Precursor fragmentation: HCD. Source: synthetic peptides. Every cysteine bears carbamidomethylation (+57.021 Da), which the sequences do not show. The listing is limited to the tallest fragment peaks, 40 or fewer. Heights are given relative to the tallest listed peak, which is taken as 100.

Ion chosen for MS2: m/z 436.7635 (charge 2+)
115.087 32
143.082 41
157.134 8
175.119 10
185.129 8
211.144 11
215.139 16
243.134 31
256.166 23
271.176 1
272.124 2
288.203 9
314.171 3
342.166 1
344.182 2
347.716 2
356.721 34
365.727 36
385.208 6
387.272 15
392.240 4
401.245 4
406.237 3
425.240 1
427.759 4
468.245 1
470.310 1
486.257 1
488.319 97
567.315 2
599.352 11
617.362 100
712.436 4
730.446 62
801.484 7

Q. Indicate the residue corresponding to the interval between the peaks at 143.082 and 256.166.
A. The step is 113.084; leucine or isoleucine (L/I) has residue mass 113.084 and matches it.

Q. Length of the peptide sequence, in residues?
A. Peptide length = 8 residues.

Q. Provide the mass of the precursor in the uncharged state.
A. The neutral mass is 871.512 Da, from (m/z − 1.00728) × 2.

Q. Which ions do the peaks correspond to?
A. y1 at 175.119, y2 at 288.203, y3 at 387.272, y4 at 488.319, y5 at 617.362, y6 at 730.446, y6^2 at 365.727, y7 at 801.484, y7^2 at 401.245, b2 at 143.082, b3 at 256.166, b4 at 385.208, b5 at 486.257, y2-NH3 at 271.176, y4-H2O at 470.310, y5-H2O at 599.352, y6-H2O at 712.436, y6-H2O^2 at 356.721, y7-H2O^2 at 392.240, b5-H2O at 468.245, b6-H2O at 567.315, a2 at 115.087, parent-H2O^2 at 427.759, internal-AL-CO at 157.134, internal-AL at 185.129, internal-LE-CO at 215.139, internal-LE at 243.134, internal-ALE at 314.171, internal-LET at 344.182

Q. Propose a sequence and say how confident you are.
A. AALETVIR
P(correct): 0.99
Next best: none close